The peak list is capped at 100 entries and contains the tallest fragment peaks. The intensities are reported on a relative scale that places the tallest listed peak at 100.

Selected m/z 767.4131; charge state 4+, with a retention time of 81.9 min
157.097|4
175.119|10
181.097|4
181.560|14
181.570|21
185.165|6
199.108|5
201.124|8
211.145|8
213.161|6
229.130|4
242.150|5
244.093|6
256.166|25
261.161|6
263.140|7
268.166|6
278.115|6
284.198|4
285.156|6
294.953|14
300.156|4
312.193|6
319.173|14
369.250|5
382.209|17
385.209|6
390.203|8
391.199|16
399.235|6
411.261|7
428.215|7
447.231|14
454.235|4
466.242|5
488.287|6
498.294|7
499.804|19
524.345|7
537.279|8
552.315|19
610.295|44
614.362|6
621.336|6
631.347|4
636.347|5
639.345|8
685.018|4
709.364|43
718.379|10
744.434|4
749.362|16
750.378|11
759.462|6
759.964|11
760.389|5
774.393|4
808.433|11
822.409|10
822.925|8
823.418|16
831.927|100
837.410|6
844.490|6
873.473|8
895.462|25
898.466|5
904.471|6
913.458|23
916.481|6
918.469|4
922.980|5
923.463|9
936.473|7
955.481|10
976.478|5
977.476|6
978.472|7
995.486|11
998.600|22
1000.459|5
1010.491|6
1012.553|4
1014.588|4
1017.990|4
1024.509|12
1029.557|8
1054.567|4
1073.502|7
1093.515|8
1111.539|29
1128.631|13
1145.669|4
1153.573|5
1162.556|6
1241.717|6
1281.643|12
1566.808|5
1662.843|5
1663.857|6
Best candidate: GVVIEGYPTIVLYPGGK[+42.0106]K[+42.0106]SESVVYQGSR - good
PTMs: acetylation on K17 and acetylation on K18
Calculated mass: 3065.6074 Da
Precursor error: +5.2 ppm
Explained intensity: 57%
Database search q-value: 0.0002
Protein: Protein disulfide-isomerase (PDI1, P17967)
Protein positions: 444-471
Explained peaks:
| m/z | ion |
|---|---|
| 157.097 | b2 |
| 175.119 | y1 |
| 181.097 | int. PT-H2O |
| 185.165 | int. VI-CO |
| 199.108 | int. PT |
| 213.161 | int. VI |
| 256.166 | b3 |
| 263.140 | int. VY |
| 285.156 | int. GGK[+42.0106] |
| 300.156 | int. IEG |
| 312.193 | int. PTI |
| 319.173 | y3 |
| 369.250 | b4 |
| 382.209 | int. PGGK[+42.0106] |
| 391.199 | int. VYQ |
| 411.261 | int. PTIV |
| 447.231 | y4 |
| 498.294 | b5 |
| 524.345 | int. PTIVL |
| 552.315 | int. PGGK[+42.0106]K[+42.0106] |
| 610.295 | y5 |
| 639.345 | int. PGGK[+42.0106]K[+42.0106]S |
| 709.364 | y6 |
| 718.379 | b7 |
| 774.393 | y14-H2O^2 |
| 808.433 | y7 |
| 822.925 | y15-H2O^2 |
| 823.418 | y15-NH3^2 |
| 831.927 | y15^2 |
| 895.462 | y8 |
| 898.466 | b9-H2O |
| 913.458 | y16^2 |
| 916.481 | b9 |
| 1024.509 | y9 |
| 1029.557 | b10 |
| 1111.539 | y10 |
| 1128.631 | b11 |
| 1241.717 | b12 |
| 1281.643 | y11 |
| 1662.843 | y15 |
| 1663.857 | y15+i |

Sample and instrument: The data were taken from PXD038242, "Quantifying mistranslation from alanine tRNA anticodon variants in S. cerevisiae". Sample from Saccharomyces cerevisiae. Recorded for this sample: material: cells; medium: medium lacking leucine and uracil. Digestion enzyme: trypsin. MS2 spectra: HCD, acquired on Orbitrap Eclipse.